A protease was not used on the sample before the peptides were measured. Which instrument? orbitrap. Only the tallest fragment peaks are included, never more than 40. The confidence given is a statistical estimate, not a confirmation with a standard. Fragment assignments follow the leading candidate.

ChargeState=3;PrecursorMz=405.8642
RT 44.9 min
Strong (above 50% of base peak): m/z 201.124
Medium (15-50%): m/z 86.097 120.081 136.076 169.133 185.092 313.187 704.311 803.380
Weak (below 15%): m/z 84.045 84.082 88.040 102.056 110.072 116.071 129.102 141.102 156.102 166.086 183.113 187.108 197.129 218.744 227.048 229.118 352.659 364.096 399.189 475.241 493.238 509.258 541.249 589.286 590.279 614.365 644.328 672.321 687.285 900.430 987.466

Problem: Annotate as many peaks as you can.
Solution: 475.241 y(3) +HRY, 589.286 y(4) +N, 704.311 y(5) +D, 352.659 y(5)^2, 803.380 y(6) +V, 900.430 y(7) +P, 987.466 y(8) +S, 229.118 b(2) +DI, 687.285 y(5)-NH3, 88.040 a(1), 201.124 a(2), 169.133 int. PV-CO, 185.092 int. SP, 197.129 int. PV, 399.189 int. SPVD, 86.097 imm. L/I, 110.072 imm. H, 136.076 imm. Y

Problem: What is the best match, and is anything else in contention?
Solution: DISPVDNHRY - firm

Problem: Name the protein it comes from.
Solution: MAX gene-associated protein (MGA, Q8IWI9), residues 126 to 135.

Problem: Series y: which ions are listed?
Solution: y3, y4, y5, y6, y7 and y8.